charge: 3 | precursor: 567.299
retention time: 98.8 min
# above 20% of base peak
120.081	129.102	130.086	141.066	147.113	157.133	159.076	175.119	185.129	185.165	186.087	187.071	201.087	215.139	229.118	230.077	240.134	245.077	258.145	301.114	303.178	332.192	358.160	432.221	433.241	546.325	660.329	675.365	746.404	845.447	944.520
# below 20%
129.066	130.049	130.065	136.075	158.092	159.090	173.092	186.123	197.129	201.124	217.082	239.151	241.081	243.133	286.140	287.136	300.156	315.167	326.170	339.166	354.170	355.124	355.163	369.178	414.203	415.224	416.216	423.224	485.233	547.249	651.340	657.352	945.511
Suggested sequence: ADVIDELVGKLDEAGR (secure, 99%)
Explained intensity: 25% | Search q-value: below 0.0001 | Source protein: PTS system fructose-specific EIIABC component (fruA, A0A0B6ALN3) | Residues: 22-37 | Organism: Priestia megaterium | Order not fixed by the main ion series: A1-D2, D5-L7, G9-K10, A14-G15
Ion assignments:
ion	m/z
y1-NH3	158.092
a2	159.076
y1	175.119
b2	187.071
a3	258.145
b3	286.140
y3	303.178
int(IDE)	358.160
y8++	423.224
y4	432.221
y5	547.249
y12++	651.340
y6	660.329
y8	845.447
y9	944.520

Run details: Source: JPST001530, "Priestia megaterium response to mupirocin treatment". Sample species: Priestia megaterium NBRC 15308 = ATCC 14581. Sample details: strain: NBRC 15308 (ATCC 14581). Digestion: trypsin. Measured on Q Exactive.